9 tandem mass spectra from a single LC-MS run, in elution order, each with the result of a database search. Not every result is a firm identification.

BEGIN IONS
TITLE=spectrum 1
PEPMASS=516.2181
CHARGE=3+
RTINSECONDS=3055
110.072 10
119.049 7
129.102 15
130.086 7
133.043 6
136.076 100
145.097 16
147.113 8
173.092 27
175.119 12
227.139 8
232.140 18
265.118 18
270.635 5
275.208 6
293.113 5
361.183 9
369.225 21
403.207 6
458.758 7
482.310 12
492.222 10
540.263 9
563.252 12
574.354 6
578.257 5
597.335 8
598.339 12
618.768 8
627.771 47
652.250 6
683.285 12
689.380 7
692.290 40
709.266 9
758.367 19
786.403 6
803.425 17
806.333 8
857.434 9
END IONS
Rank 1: YEERYPGC[+57.0215]MEGR
Confidence: 0.99
Other contenders: none
Elemental formula: C64H95N19O22S2
Explained intensity: 57%
Source protein: phosphoenolpyruvate carboxykinase (GTP) (NEMVEDRAFT_v1g166171, A7S417)
Location: 123-134
Fragment assignments: 133.043: imm C(cam), 136.076: imm Y, 175.119: y1, 232.140: y2, 265.118: a2, 293.113: b2, 361.183: y3, 492.222: y4, 563.252: y9++, 578.257: b4, 618.768: y10-H2O++, 627.771: y10++, 652.250: y5, 683.285: y11-H2O++, 692.290: y11++, 709.266: y6, 806.333: y7

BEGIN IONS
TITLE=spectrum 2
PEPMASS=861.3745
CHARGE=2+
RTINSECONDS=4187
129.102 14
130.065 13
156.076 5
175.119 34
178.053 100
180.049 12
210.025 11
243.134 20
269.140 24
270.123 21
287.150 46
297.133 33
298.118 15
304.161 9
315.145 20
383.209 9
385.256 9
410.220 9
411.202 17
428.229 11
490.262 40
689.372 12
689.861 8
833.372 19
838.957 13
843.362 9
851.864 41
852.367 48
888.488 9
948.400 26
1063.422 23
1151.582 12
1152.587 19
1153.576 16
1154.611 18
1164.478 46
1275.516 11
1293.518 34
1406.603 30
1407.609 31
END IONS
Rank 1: QWLETDDNNDSVER picked at isotope +1
Confidence: 0.99
Other contenders: none
Elemental formula: C70H105N21O30
Explained intensity: 63%
Fragment assignments: 175.119: y1, 243.134: internal-LE, 287.150: a2, 297.133: b2-H2O, 298.118: b2-NH3, 304.161: y2, 315.145: b2, 410.220: b3-H2O, 411.202: b3-NH3, 428.229: b3, 490.262: y4, 833.372: y7, 851.864: p-H2O++, 852.367: p-NH3++, 948.400: y8, 1063.422: y9, 1164.478: y10, 1275.516: y11-H2O, 1293.518: y11, 1406.603: y12, 1407.609: y12 isotope

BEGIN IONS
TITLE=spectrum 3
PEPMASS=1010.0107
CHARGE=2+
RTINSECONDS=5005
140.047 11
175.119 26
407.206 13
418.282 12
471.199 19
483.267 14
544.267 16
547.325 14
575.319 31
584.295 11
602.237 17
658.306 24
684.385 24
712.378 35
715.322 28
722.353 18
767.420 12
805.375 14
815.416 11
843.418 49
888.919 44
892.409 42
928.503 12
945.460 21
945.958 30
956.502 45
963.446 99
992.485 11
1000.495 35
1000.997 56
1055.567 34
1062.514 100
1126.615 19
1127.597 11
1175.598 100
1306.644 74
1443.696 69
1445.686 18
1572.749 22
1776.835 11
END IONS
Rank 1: KIGFEHMIVASFNHMTR picked at isotope +1
Confidence: 0.99
Other contenders: none
Elemental formula: C90H140N26O23S2
Explained intensity: 88%
Source protein: Uncharacterized protein (NEMVEDRAFT_v1g246312, A7SN52)
Location: 63-79
Fragment assignments: 175.119: y1, 407.206: y3, 471.199: internal-GFEH, 544.267: y4, 547.325: a5, 575.319: b5, 658.306: y5, 684.385: a6, 712.378: b6, 722.353: y12++, 805.375: y6, 843.418: b7, 888.919: y15++, 892.409: y7, 928.503: a8, 945.460: y16++, 945.958: y16++ isotope, 956.502: b8, 963.446: y8, 1000.495: p-H2O++, 1000.997: p-NH3++, 1055.567: b9, 1062.514: y9, 1126.615: b10, 1175.598: y10, 1306.644: y11, 1443.696: y12, 1572.749: y13, 1776.835: y15

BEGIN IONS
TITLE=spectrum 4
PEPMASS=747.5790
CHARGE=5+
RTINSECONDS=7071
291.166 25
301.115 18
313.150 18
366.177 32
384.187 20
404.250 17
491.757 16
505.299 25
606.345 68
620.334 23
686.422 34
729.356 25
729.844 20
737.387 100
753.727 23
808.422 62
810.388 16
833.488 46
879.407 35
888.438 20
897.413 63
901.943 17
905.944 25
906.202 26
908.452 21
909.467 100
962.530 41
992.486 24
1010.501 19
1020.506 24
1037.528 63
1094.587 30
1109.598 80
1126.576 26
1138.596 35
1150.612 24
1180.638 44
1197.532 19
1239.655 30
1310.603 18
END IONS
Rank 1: IALEHMDSIADNFPVDKDNKESLIQTAMTTLGSK picked at isotope +1
Confidence: 0.90
Other contenders: none
Elemental formula: C160H262N42O56S2
Explained intensity: 55%
Source protein: T-complex protein 1 subunit epsilon (NEMVEDRAFT_v1g233945, A7RGP0)
Location: 149-182
Fragment assignments: 291.166: y3, 301.115: internal-ADN, 404.250: y4, 505.299: y5, 606.345: y6, 737.387: y7, 808.422: y8, 810.388: b7, 879.407: b8-H2O, 897.413: b8, 908.452: y25+++, 909.467: y9, 992.486: b9-H2O, 1010.501: b9, 1020.506: y10-NH3, 1037.528: y10, 1138.596: y21++, 1150.612: y11, 1310.603: b12

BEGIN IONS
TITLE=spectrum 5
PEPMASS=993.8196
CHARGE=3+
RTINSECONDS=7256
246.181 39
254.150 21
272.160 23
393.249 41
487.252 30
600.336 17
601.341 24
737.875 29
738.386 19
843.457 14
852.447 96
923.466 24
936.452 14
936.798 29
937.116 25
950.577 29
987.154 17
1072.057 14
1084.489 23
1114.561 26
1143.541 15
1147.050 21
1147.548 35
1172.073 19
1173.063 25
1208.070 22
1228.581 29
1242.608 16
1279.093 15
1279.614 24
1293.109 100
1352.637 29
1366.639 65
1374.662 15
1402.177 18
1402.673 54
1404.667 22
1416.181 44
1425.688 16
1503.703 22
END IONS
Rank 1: GLTFTDDLERPEEQRFNMLYEFVK picked at isotope +2
Confidence: 0.90
Other contenders: none
Elemental formula: C134H201N33O42S
Explained intensity: 48%
Source protein: Eukaryotic translation initiation factor 5 (NEMVEDRAFT_v1g99103, A7RZU8)
Location: 229-252
Fragment assignments: 246.181: y2, 254.150: b3-H2O, 272.160: b3, 393.249: y3, 737.875: y11++, 936.452: y22+++, 987.154: p-H2O+++, 1114.561: y17++, 1147.050: b19++, 1147.548: b19++ isotope, 1172.073: y18++, 1228.581: b20++, 1293.109: b21++, 1366.639: b22++, 1374.662: b12, 1416.181: b23++, 1503.703: b13

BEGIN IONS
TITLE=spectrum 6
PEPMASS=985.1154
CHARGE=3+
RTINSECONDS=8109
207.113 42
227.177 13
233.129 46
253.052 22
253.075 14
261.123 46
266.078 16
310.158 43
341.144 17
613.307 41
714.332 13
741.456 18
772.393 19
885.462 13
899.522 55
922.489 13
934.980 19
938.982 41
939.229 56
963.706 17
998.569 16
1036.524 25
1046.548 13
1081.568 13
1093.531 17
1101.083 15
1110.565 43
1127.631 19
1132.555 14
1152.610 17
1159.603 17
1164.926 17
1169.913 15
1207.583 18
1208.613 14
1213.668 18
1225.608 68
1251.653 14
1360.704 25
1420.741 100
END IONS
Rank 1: AYEMSVGYFTTNDFTPDQIYELGYK picked at isotope +1
Confidence: 0.60
Other contenders: none
Fragment assignments: 207.113: a2, 341.144: internal-PDQ, 613.307: y10++, 772.393: y6, 885.462: y7, 1110.565: y9-H2O, 1207.583: y10-H2O, 1225.608: y10

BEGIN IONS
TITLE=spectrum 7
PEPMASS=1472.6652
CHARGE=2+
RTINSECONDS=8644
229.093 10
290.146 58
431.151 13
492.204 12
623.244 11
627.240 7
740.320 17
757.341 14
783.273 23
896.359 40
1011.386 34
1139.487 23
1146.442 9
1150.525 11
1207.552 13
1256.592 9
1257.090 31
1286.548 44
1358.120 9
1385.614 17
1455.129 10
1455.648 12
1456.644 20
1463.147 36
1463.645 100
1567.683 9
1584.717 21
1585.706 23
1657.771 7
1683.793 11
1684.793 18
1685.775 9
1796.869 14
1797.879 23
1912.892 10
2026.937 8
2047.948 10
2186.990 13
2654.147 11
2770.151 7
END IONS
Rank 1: NNSDVNLC[+57.0215]NDLVQAVFKDLC[+57.0215]MSDDR picked at isotope +2
Confidence: 0.55
Other contenders: NNSDVNLC[+57.0215]N[+0.9840]DLVQAVFKDLC[+57.0215]MSDDR picked at isotope +1 (prob. 0.40)
Deamidation and a 13C precursor both add about 1 Da.
Source protein: Uncharacterized protein (NEMVEDRAFT_v1g208016, A7S7J3)
Location: 590-614
Fragment assignments, assuming the first: 229.093: b2, 290.146: y2, 431.151: b4, 492.204: y4, 623.244: y5, 627.240: b6-NH3, 740.320: b7-NH3, 757.341: b7, 783.273: y6, 896.359: y7, 1011.386: y8, 1139.487: y9, 1146.442: b10, 1256.592: y21++, 1257.090: y21++ isotope, 1286.548: y10, 1385.614: y11, 1456.644: y12, 1463.147: p-NH3++, 1463.645: p-NH3++ isotope, 1567.683: y13-NH3, 1584.717: y13, 1683.793: y14, 1684.793: y14 isotope, 1796.869: y15, 1797.879: y15 isotope

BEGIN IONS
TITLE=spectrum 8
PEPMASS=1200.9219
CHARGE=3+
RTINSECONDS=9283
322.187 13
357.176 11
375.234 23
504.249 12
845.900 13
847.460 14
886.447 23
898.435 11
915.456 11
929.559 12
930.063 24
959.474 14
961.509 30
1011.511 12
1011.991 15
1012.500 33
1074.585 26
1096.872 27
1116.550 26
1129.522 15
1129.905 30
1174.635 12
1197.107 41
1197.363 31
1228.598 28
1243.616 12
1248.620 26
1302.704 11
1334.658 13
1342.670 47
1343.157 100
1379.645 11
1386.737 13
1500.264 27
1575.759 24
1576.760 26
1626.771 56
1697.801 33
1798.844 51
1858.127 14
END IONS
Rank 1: unidentified

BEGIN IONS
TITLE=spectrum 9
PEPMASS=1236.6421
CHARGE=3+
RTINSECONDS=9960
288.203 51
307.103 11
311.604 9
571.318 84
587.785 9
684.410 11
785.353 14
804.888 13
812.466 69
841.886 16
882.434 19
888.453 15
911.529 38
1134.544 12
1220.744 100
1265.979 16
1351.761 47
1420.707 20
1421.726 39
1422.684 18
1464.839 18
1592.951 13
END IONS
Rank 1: YLVQQQQSDGSYGDLMSTIQIMPVLVGAIPADLR picked at isotope +1
Confidence: 0.90
Other contenders: none
Elemental formula: C163H264N42O52S2
Explained intensity: 69%
Source protein: Transcobalamin-like C-terminal domain-containing protein (NEMVEDRAFT_v1g241193, A7RWL1)
Location: 270-303
Fragment assignments: 288.203: y2, 571.318: y5, 684.410: y6, 812.466: y8, 888.453: b7, 911.529: y9, 1220.744: y12, 1351.761: y13, 1464.839: y14, 1592.951: y15

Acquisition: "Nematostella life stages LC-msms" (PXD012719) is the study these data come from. The sample is from Nematostella vectensis. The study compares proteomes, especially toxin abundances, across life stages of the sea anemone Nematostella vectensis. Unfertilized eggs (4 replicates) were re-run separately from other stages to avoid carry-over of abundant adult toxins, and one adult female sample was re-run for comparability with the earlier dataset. The protein sample was treated with trypsin for digestion. Fragmentation: HCD; instrument: Q Exactive.